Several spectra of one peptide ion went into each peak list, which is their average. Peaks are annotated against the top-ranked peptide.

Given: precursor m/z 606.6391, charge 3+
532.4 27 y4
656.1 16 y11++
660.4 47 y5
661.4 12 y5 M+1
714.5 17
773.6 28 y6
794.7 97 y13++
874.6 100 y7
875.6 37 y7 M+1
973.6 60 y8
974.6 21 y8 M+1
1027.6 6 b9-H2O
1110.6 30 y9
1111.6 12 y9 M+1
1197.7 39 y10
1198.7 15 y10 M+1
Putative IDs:
1. TEYNISHVTIQVERE: 99%
Mods: none
Molecular formula: C78H124N22O28
Calculated monoisotopic mass: 1816.8955 Da
Explained intensity: 97%
Residues the ladder does not order: T1-E2, Y3-N4, V12-E15

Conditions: The specimen is from Zea mays. The spectra were recorded with HCD fragmentation. Fragment m/z values are accurate only to about 0.5.